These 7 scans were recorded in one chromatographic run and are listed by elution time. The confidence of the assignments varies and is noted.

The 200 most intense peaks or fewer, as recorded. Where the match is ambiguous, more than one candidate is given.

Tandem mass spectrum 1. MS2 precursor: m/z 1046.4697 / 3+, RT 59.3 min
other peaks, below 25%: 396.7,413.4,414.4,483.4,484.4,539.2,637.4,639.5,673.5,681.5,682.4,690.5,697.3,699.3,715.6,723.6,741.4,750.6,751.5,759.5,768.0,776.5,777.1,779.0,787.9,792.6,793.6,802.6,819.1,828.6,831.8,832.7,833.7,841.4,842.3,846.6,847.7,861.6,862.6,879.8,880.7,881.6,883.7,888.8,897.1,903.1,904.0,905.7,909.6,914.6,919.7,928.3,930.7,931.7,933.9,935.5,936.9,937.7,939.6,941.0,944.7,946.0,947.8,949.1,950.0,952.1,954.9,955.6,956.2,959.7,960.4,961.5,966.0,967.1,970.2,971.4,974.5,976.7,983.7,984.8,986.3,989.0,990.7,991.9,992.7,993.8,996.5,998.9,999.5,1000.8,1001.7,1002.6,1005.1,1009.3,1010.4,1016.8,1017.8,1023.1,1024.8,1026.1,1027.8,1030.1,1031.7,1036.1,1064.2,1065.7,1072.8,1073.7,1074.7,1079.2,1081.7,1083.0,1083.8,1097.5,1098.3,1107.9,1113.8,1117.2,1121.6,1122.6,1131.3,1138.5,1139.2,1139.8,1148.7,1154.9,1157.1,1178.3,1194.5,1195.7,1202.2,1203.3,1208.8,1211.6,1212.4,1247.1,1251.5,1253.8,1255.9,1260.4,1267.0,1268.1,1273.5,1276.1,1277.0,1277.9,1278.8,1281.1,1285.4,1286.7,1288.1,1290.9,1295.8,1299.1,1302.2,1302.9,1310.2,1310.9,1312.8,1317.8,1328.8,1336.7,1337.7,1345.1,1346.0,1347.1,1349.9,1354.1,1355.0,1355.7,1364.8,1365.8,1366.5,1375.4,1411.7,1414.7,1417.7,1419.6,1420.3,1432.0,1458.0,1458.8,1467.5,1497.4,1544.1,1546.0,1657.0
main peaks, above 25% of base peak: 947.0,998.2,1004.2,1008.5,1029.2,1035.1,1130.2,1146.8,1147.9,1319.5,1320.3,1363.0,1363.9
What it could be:
1. NGQISSEEPKQEEEREQ[Deamidated]GSDEISHHEK, moderate
2. NGQISSEEPKQ[Deamidated]EEEREQGSDEISHHEK, very weak
3. NGQISSEEPKQEEER[Deamidated]EQGSDEISHHEK, very weak
Organism: Homo sapiens
Measured neutral mass: 3136.387 Da
Fragment assignments for the leading candidate:
| m/z | ion |
|---|---|
| 413.4 | y3 or b4 |
| 637.4 | y5 |
| 841.4 | y14++ |
| 947.0 | y24+++ |
| 954.9 | b25+++ |
| 998.2 | b26+++ |
| 1008.5 | y26+++ |
| 1029.2 | b18++ |
| 1130.2 | b20++ |
| 1138.5 | y10 |
| 1146.8 | y19++ |
| 1194.5 | b21++ |
| 1211.6 | y20++ |
| 1276.1 | y21++ |
| 1319.5 | y22++ |
| 1354.1 | b24-H2O++ or y23-H2O++ |
| 1363.0 | y23++ or b24++ |
| 1419.6 | y24++ |
| 1432.0 | b25++ |

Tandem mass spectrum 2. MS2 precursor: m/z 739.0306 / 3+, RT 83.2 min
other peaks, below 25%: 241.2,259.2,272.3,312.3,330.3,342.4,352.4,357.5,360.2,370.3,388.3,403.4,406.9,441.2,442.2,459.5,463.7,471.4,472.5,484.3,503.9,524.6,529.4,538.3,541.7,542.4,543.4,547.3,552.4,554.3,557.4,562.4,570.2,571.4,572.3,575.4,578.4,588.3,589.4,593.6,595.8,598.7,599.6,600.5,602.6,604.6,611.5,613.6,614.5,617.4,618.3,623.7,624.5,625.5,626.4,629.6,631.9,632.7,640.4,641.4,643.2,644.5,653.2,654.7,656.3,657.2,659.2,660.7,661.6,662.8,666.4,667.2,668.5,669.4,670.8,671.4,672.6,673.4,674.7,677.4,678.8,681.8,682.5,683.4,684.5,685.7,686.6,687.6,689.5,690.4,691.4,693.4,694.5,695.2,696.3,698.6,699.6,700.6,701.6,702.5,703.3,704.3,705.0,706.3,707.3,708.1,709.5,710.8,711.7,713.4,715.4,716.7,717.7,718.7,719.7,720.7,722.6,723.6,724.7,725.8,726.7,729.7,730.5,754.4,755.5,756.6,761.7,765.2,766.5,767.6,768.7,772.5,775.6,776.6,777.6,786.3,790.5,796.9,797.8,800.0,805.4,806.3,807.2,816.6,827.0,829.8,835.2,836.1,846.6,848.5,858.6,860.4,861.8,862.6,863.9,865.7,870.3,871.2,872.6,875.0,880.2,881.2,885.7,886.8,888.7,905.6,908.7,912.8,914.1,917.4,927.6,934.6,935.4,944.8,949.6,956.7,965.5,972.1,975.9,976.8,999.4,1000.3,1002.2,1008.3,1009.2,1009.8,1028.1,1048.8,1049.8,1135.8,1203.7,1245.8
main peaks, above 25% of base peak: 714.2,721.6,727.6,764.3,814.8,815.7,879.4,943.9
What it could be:
1. EAEEETTNDN[Deamidated]GVLVLEPARK, strong
Intensity explained: 36%
Organism: Homo sapiens
Measured neutral mass: 2214.070 Da
Stretches of unproven order: E1-A2, T7-E16, P17-K20
Fragment assignments:
| m/z | ion |
|---|---|
| 471.4 | y4 |
| 472.5 | y4 isotope |
| 570.2 | b5-H2O |
| 571.4 | b5-H2O isotope |
| 588.3 | b5 |
| 623.7 | y17-H2O+++ or y17-NH3+++ |
| 629.6 | y17+++ |
| 671.4 | b6-H2O |
| 672.6 | y18+++ |
| 704.3 | y13-H2O++ |
| 713.4 | y6 or y13++ |
| 764.3 | y14++ |
| 814.8 | y15++ |
| 870.3 | y16-H2O++ or y16-NH3++ |
| 879.4 | y16++ |
| 943.9 | y17++ |
| 1008.3 | y18++ |

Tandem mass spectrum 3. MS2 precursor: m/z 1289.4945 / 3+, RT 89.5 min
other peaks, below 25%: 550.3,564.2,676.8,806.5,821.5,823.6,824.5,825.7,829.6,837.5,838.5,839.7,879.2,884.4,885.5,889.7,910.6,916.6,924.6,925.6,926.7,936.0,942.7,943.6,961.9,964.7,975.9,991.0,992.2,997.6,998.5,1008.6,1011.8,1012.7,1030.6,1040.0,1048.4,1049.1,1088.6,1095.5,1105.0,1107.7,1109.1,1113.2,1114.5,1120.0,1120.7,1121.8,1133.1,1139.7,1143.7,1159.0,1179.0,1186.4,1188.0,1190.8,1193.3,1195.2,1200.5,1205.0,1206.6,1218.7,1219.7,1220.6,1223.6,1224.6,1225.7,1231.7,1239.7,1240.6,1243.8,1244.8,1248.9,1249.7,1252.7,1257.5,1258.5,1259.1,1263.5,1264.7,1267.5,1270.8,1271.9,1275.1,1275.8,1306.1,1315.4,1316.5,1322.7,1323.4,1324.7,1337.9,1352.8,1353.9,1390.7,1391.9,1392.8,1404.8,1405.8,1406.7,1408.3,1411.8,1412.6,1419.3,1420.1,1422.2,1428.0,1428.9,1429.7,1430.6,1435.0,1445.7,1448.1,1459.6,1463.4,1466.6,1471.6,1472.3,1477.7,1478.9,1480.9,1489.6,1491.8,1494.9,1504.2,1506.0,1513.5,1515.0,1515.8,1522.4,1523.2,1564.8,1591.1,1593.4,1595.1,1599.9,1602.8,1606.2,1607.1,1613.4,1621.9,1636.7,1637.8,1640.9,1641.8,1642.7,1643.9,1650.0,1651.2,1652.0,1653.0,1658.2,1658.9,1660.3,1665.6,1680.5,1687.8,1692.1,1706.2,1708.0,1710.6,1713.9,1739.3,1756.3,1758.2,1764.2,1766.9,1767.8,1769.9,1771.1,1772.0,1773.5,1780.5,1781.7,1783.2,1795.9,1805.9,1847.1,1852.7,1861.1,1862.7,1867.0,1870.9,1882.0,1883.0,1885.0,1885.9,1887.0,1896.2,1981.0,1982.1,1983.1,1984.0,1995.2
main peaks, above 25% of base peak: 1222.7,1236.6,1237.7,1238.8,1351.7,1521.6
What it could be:
1. DC[Carbamidomethyl]DGGYRPSPLGDSC[Carbamidomethyl]EDVDEC[Carbamidomethyl]EDP[Oxidation]QSSC[Carbamidomethyl]LGGEC[Carbamidomethyl]K, weak
Measured neutral mass: 3865.462 Da
Fragment assignments:
| m/z | ion |
|---|---|
| 550.3 | y5 |
| 823.6 | y7 |
| 824.5 | b7 |
| 825.7 | b7 isotope |
| 910.6 | y8 |
| 991.0 | b18++ |
| 997.6 | y9 |
| 998.5 | y9 isotope |
| 1008.6 | b9 |
| 1048.4 | b19++ |
| 1113.2 | b20++ |
| 1193.3 | b21++ |
| 1218.7 | b11 |
| 1257.5 | b22++ or b12-H2O |
| 1315.4 | b23++ |
| 1390.7 | b13 |
| 1477.7 | b14 |
| 1478.9 | b14 isotope |
| 1521.6 | y27++ |
| 1602.8 | b28++ |
| 1687.8 | b30++ |
| 1766.9 | b16 |
| 1767.8 | b16 isotope |
| 1882.0 | b17 |
| 1883.0 | b17 isotope |
| 1981.0 | b18 |
| 1982.1 | b18 isotope |

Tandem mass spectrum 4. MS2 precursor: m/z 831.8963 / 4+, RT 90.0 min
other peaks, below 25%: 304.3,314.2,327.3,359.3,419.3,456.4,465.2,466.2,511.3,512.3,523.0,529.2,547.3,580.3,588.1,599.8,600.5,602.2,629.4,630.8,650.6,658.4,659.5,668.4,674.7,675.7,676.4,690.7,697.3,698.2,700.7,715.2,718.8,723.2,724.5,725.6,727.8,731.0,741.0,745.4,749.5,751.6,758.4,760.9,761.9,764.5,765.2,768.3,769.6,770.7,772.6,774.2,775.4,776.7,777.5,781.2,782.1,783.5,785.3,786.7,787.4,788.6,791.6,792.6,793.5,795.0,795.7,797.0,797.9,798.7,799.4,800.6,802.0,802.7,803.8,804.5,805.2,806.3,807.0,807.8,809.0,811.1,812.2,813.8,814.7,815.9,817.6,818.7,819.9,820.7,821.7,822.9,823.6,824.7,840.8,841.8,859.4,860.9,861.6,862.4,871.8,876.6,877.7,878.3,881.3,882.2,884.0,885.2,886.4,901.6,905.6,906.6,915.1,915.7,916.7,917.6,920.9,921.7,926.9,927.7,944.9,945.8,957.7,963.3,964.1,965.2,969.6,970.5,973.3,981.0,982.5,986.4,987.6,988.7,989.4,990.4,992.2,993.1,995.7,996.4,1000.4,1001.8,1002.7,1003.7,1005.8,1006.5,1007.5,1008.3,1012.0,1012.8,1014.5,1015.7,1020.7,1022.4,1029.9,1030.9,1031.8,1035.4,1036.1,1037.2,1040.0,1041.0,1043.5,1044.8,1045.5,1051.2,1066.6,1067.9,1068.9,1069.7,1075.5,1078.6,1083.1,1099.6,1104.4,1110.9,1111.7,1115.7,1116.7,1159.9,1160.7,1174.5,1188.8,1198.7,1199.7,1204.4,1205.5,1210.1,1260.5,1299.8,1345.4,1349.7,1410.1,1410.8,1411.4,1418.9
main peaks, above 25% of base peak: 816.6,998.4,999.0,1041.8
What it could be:
1. TTESQEETVVMSLKN[Deamidated]GQISSEEPKQEEER isolated at M+1, weak
2. TTESQEETVVMSLKNGQISSEEPKQEEER isolated at M+2, very weak
Measured neutral mass: 3323.556 Da (M+1 peak)
Fragment assignments for the leading candidate:
| m/z | ion |
|---|---|
| 805.2 | b7 |
| 806.3 | b7 isotope |
| 823.6 | y14++ |
| 969.6 | y25+++ |
| 998.4 | y26+++ |

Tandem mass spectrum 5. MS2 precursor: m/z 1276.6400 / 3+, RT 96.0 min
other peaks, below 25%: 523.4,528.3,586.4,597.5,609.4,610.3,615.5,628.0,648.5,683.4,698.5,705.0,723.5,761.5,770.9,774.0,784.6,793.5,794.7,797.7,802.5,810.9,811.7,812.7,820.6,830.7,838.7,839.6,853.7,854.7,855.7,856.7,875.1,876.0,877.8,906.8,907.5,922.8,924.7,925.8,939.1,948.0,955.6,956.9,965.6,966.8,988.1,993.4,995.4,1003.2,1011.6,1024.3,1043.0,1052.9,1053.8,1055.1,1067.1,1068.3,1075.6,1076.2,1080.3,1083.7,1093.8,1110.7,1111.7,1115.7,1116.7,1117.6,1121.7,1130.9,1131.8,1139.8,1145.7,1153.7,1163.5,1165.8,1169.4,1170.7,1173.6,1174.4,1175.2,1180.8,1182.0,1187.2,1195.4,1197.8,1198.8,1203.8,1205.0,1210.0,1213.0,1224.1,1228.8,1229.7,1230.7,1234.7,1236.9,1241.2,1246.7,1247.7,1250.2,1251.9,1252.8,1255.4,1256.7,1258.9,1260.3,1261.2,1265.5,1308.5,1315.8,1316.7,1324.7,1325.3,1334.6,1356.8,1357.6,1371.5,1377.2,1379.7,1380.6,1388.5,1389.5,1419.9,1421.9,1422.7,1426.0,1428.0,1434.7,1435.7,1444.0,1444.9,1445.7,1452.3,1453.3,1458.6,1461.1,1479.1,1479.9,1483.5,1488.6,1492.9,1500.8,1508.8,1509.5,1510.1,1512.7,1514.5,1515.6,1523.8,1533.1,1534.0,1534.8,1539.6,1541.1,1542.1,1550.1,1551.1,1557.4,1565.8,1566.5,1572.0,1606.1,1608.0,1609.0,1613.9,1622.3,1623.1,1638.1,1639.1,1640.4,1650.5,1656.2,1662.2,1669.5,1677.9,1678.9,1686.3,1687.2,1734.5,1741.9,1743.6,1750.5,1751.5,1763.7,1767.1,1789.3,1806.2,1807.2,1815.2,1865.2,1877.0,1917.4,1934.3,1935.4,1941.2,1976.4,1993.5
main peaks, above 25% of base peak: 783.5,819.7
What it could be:
1. AQQEQLLLQKQLQQQQQQ[Deamidated]PPSQLC[Carbamidomethyl]TAPASSHER, very weak
2. AQQEQLLLQKQLQQQQQ[Deamidated]QPPSQLC[Carbamidomethyl]TAPASSHER, very weak
3. AQQEQLLLQKQLQQQQ[Deamidated]QQPPSQLC[Carbamidomethyl]TAPASSHER, very weak
4. AQQEQLLLQKQLQQQ[Deamidated]QQQPPSQLC[Carbamidomethyl]TAPASSHER, very weak
Measured neutral mass: 3826.898 Da
Fragment assignments for the leading candidate:
| m/z | ion |
|---|---|
| 698.5 | b6 |
| 783.5 | y7 |
| 784.6 | y7 isotope |
| 819.7 | y15++ |
| 854.7 | y8 |
| 855.7 | y8 isotope |
| 875.1 | y16-H2O++ |
| 924.7 | b8 |
| 955.6 | y9 |
| 1115.7 | y10 |
| 1116.7 | y10 isotope |
| 1180.8 | b10 |
| 1182.0 | b10 isotope |
| 1195.4 | y21-H2O++ |
| 1228.8 | y11 |
| 1229.7 | y11 isotope |
| 1356.8 | y12 |
| 1421.9 | b12 |
| 1422.7 | b12 isotope |
| 1444.0 | y13 or y25-H2O++ |
| 1509.5 | y26++ |
| 1550.1 | b13 |
| 1551.1 | b13 isotope |
| 1565.8 | y27++ |
| 1622.3 | y28++ |
| 1638.1 | y15 |
| 1639.1 | y15 isotope |
| 1806.2 | b15 |
| 1807.2 | b15 isotope |
| 1934.3 | b16 |
| 1935.4 | b16 isotope |

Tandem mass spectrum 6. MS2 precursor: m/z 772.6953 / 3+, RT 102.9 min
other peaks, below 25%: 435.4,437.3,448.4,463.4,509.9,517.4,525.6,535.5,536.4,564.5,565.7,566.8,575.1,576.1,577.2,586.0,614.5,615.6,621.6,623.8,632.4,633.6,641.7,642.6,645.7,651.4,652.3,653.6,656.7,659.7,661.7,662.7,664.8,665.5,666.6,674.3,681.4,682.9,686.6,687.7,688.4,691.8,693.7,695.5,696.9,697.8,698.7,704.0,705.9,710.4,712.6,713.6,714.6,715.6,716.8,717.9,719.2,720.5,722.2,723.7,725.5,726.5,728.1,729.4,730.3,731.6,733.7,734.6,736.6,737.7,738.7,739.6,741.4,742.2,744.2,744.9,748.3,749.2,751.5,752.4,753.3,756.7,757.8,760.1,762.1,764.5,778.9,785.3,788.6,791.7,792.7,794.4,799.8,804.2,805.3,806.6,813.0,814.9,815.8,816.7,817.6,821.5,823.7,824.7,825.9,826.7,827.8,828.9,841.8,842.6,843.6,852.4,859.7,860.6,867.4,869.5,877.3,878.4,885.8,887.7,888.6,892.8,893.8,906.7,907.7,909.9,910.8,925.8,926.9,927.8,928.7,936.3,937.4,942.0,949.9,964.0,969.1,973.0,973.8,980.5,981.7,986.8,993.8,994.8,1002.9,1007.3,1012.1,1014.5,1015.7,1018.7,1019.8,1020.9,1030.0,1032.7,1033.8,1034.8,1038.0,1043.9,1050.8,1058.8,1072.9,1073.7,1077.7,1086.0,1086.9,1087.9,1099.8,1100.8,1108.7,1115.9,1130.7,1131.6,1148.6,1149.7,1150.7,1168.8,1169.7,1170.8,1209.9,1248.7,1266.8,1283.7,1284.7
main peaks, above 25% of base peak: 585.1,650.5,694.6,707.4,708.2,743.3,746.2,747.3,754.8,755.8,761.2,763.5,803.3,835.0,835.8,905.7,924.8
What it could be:
1. EKDPEIFC[Propionamide]DPFTSATTTTNK, strong
Intensity explained: 16%
Organism: Homo sapiens
Measured neutral mass: 2315.064 Da
Stretches of unproven order: E1-I6, F7-C8, P10-F11, T16-K20
Fragment assignments:
| m/z | ion |
|---|---|
| 564.5 | y5 |
| 565.7 | y5 isotope |
| 585.1 | y11++ |
| 642.6 | y12++ |
| 665.5 | y6 |
| 666.6 | y6 isotope |
| 694.6 | b6-H2O |
| 695.5 | b6-H2O isotope |
| 696.9 | b11++ |
| 712.6 | b6 |
| 713.6 | b6 isotope |
| 736.6 | y7 |
| 803.3 | y14++ |
| 823.7 | y8 |
| 824.7 | y8 isotope |
| 826.7 | b14++ |
| 859.7 | b7 or y15++ |
| 877.3 | b15++ |
| 1148.6 | b9 |
| 1149.7 | b9 isotope |
| 1168.8 | y11 |
| 1169.7 | y11 isotope |

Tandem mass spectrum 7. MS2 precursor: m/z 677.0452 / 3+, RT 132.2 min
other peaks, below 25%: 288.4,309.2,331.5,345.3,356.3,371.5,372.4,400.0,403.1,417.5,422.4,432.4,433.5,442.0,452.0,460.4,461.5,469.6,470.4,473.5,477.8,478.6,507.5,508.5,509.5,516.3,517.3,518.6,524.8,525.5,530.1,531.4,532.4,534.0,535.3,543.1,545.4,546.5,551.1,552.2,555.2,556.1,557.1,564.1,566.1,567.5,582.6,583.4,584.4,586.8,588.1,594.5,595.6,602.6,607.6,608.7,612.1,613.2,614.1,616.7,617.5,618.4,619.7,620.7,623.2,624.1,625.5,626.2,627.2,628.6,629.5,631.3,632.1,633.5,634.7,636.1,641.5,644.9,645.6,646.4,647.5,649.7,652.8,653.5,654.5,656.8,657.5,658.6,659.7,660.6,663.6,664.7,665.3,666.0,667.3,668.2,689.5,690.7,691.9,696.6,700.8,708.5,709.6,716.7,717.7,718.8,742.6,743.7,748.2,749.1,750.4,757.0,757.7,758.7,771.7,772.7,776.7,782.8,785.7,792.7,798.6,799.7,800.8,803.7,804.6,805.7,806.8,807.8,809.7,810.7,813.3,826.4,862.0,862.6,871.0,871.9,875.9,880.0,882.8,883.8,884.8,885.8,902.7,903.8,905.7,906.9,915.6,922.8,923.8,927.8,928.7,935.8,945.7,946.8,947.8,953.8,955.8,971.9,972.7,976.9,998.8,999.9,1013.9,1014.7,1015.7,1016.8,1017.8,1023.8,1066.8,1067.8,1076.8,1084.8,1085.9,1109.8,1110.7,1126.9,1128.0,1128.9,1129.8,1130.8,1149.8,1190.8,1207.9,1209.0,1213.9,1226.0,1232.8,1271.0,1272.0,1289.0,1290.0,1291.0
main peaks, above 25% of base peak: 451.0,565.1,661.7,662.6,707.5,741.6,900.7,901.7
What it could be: no peptide assigned
Measured neutral mass: 2028.114 Da

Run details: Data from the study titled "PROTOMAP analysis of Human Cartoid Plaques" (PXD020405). Taxonomy: Homo sapiens. Sample details: material: carotid atherosclerotic plaque tissue; clinical group: carotid atherosclerosis; method: SDS-PAGE in-gel tryptic digest, label-free LC-MS/MS; fraction: gel band 4. The proteins had been digested by trypsin. The experiment used CID for fragmentation. MS2 resolution: low (0.5 m/z tolerance).